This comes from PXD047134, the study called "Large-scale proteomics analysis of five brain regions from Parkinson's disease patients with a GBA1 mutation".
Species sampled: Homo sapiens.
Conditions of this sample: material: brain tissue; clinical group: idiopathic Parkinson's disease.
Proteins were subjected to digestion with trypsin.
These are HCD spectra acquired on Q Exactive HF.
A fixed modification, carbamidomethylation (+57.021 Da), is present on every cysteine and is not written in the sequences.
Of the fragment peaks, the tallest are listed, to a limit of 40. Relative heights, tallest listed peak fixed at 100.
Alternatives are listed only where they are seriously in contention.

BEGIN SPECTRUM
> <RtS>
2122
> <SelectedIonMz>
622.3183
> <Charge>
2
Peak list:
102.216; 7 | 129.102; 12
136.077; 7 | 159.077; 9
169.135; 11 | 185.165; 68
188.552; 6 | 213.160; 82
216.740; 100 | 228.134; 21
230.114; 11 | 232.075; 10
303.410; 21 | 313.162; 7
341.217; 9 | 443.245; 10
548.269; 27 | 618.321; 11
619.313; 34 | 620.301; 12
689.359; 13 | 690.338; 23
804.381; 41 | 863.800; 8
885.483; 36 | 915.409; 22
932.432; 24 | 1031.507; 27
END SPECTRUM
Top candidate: SAAEPVASTPASR
Reliability: probable
Mods: none; Chemical formula: C51H86N16O20; Monoisotopic mass: 1242.6204 Da; Mass error: +1.3 ppm; Share of listed intensity explained: 13%; Cleavages seen: 5 of 12; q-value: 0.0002; Protein match: Casein kinase I isoform epsilon (CSNK1E, P49674); Residues: 343-355; Taxon: Homo sapiens; Neutral mass: 1242.622 Da; Order not shown by the fragments: S1-A2, P5-V6, S8-R13
Peak labels:
mz,ion
159.08,b2
230.11,b3
443.25,y9 2+
618.32,y6
689.36,y7
885.48,y9